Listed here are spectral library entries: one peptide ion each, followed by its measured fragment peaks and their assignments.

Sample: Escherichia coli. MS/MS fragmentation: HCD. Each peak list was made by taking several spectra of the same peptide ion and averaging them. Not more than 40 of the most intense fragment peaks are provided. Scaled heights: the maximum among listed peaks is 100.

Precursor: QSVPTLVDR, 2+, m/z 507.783
72.08   86 (imm. V)
84.04   21 (imm. Q-NH3)
84.08   19
86.10   83 (imm. L/I)
88.04   9 (imm. D)
101.07   16 (a1)
104.05   11
110.07   55
120.08   21
129.10   23
130.09   12
133.06   8
136.08   34
147.11   21
158.09   9 (y1-NH3)
159.09   22
170.09   10
171.08   8
171.11   16 (int. PT-CO)
175.12   55 (y1)
180.08   19
181.10   10 (int. PT-H2O)
188.10   8 (a2)
198.09   44 (b2-H2O)
199.11   12 (int. PT)
216.10   22 (b2)
260.20   24
263.14   14
279.14   15
280.13   9
297.16   34 (b3-H2O)
315.17   14 (b3)
350.70   20 (y6^2)
389.21   10 (y3)
498.78   12 (parent-H2O^2)
502.30   16 (y4)
579.32   21
603.35   21 (y5)
700.40   100 (y6)
799.47   10 (y7)
Confidence: 0.99

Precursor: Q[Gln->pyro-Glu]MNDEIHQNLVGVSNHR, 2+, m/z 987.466
175.12   49 (y1)
245.08   9 (int. DE)
266.13   12 (int. HQ)
312.18   14 (y2)
357.12   10 (b3)
359.12   8 (int. NDE)
426.22   9 (y3)
472.15   42 (b4)
513.25   60 (y4)
584.17   9 (b5-NH3)
601.19   40 (b5)
612.32   10 (y5)
622.32   7 (y11-NH3^2)
630.83   53 (y11^2)
652.32   7 (y6-NH3)
669.34   100 (y6)
687.38   14 (y12^2)
743.39   8 (y13-NH3^2)
751.90   16 (y13^2)
768.41   46 (y7)
823.34   9 (a7)
851.34   39 (b7)
868.36   13
881.50   23 (y8)
969.95   7
970.45   15
978.48   25
978.96   68 (parent-NH3^2)
979.44   72
980.40   12
995.54   63 (y9)
1093.44   24 (b9)
1106.57   15 (y10-NH3)
1123.60   71 (y10)
1206.52   29 (b10)
1260.66   66 (y11)
1305.59   30 (b11)
1362.61   9 (b12)
1373.74   7 (y12)
1461.68   13 (b13)
Confidence: 0.99

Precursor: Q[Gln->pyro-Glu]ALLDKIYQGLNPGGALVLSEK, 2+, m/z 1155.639
175.12   9
226.12   14
244.13   24 (int. DK)
261.13   9
279.14   34 (b3-NH3)
283.14   10 (int. PGGA)
296.16   10 (b3)
340.13   9
342.21   12 (int. LLD)
363.19   34 (y3)
381.25   12 (a4)
396.23   9 (int. PGGAL)
409.25   18 (b4)
476.28   42 (y4)
487.20   9
495.30   10 (int. PGGALV)
524.28   21 (b5)
539.25   12
575.35   21 (y5)
652.37   9 (b6)
688.43   11 (y6)
747.45   22 (b7-H2O)
765.46   58 (b7)
816.49   9 (y8)
894.01   15 (y17^2)
928.50   30
970.56   100 (y10)
1056.58   14 (b9)
1084.61   35 (y11)
1146.65   10 (parent-H2O^2)
1197.69   9 (y12)
1226.69   12 (b11)
1254.71   51 (y13)
1323.71   10 (b12-NH3)
1340.73   38 (b12)
1365.75   17 (y14-NH3)
1382.77   21 (y14)
1545.84   63 (y15)
1611.81   9
1658.92   21 (y16)
Confidence: 0.99

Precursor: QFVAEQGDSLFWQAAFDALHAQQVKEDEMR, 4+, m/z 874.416
248.14   25 (a2)
276.13   23 (b2)
298.12   15
306.16   28 (y2)
315.15   19 (int. WQ)
329.15   8 (int. AEQ)
330.18   8
358.18   29 (b3-NH3)
375.20   21 (b3)
429.21   15 (b4-NH3)
435.20   18 (y3)
550.23   9 (y4)
557.27   7 (y14^3)
679.27   11 (y5)
685.83   27 (y11^2)
690.67   12
742.37   11 (y12^2)
777.89   25 (y13^2)
807.37   17 (y6)
835.40   22 (y14^2)
906.44   12 (y7)
908.94   41 (y15^2)
944.45   72 (y16^2)
962.43   14 (b9)
968.46   8
979.98   100 (y17^2)
1034.50   13 (y8)
1035.50   57 (y18-NH3^2)
1044.01   40 (y18^2)
1057.50   23 (b10-H2O)
1075.51   15 (b10)
1119.53   7
1137.05   51 (y19^2)
1163.56   19
1204.57   24 (b11-H2O)
1210.59   30 (y20^2)
1222.58   19 (b11)
1234.60   19
1370.66   27 (y11)
1397.17   9
Confidence: 0.99